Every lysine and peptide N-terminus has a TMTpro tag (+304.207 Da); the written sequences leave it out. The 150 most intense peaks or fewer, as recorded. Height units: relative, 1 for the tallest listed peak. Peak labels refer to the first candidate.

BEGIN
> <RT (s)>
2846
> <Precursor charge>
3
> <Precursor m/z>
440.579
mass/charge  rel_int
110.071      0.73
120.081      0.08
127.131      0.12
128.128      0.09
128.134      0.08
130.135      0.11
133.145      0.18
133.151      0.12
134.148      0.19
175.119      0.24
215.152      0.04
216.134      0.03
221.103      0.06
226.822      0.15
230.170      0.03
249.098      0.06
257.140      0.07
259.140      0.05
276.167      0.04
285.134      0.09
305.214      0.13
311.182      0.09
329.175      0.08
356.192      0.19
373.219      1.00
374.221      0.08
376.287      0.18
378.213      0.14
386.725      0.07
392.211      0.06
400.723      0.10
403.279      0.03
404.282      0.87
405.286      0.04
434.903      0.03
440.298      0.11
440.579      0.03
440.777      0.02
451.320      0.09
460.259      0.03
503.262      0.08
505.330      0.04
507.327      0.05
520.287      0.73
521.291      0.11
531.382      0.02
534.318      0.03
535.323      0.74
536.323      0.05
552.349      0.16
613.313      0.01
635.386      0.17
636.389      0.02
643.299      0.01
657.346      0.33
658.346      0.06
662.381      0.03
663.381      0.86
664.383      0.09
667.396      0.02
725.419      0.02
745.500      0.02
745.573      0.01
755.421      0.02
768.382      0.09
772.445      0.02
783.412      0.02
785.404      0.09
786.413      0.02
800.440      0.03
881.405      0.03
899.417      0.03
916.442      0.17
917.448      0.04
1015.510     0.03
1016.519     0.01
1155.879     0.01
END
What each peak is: 175.119 (y1 +R); 276.167 (y2 +T); 373.219 (y3 +P); 520.287 (y4 +F); 657.346 (y5 +H); 329.175 (y5++); 785.404 (y6 +Q); 916.442 (y7 +M); 404.282 (b1 +V); 535.323 (b2 +M); 663.381 (b3 +Q); 800.440 (b4 +H); 400.723 (b4++); 259.140 (y2-NH3); 356.192 (y3-NH3); 503.262 (y4-NH3); 768.382 (y6-NH3); 899.417 (y7-NH3); 783.412 (b4-NH3); 392.211 (b4-NH3++); 376.287 (a1); 507.327 (a2); 635.386 (a3); 772.445 (a4); 434.903 (parent-NH3+++); 440.579 (parent+++); 257.140 (int HF-CO); 285.134 (int HF); 110.071 (imm. H); 120.081 (imm. F); 305.214 (intact tag); 127.131 (reporter ion); 128.128 (reporter ion); 128.134 (reporter ion); 130.135 (reporter ion); 133.145 (reporter ion); 133.151 (reporter ion); 134.148 (reporter ion); 374.221 (y3 iso1); 405.286 (b1 iso1); 521.291 (y4 iso1); 536.323 (b2 iso1); 636.389 (a3 iso1); 658.346 (y5 iso1); 664.383 (b3 iso1); 786.413 (y6 iso1); 917.448 (y7 iso1)
Putative peptide: VMQHFPTR
Confidence: confident
Elemental formula: C53[13C]7H95N15[15N]2O14S
Theoretical neutral mass: 1318.7141 Da
Cleavages seen: 7 of 7
Protein: Protein-glutamate methylesterase/protein-glutamine glutaminase (cheB, P62635)
Residues whose order the peaks leave open: none

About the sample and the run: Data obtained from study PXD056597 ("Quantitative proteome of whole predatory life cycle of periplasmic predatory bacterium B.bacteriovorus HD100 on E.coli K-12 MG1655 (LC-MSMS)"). Taxonomy: Bdellovibrio bacteriovorus HD100. Conditions of this sample: strain: HD100 and K-12 MG1655; material: cell pellet; genotype: wild type; medium: Ca/HEPES buffer. Cleaved with trypsin. Mass spectrometer used: Orbitrap Fusion Lumos.